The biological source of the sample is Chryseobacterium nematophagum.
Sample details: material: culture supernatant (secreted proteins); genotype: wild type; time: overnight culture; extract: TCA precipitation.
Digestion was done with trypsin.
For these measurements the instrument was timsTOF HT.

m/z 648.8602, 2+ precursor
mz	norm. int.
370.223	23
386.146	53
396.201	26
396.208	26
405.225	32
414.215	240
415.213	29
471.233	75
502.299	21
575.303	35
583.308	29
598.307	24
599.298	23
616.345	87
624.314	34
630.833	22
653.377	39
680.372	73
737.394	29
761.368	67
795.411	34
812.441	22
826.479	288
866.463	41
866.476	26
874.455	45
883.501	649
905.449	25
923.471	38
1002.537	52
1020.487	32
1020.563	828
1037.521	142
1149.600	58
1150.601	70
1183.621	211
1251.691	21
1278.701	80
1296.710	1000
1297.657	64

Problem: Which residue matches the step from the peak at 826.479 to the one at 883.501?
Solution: Subtraction gives 57.022, which matches the residue mass of glycine (G) (57.021).

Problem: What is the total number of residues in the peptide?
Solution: Length: 11 residues.

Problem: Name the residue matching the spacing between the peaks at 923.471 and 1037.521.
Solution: Peak-to-peak difference 114.050; matches asparagine (N), residue mass 114.043.

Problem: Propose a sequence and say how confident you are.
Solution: IYHGPINQNLK
Reliability: 99%

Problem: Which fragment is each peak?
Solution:
ion	m/z
b3-H2O+	396.20
y7-NH3++	405.23
b3+	414.22
b4+	471.23
y4+	502.30
y5+	616.35
internal PINQNL	680.37
b7+	795.41
y7+	826.48
y8-NH3+	866.48
y8+	883.50
b8+	923.47
b9-NH3+	1020.49
y9+	1020.56
b9+	1037.52
b10+	1150.60
y10+	1183.62
prec+	1296.71

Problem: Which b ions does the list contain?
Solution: b3, b4, b7, b8, b9 and b10.

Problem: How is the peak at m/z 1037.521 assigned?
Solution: The ion b9+ accounts for m/z 1037.521: the first 9 residues (IYHGPINQN), charge 1+.

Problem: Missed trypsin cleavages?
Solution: Missed cleavages: none.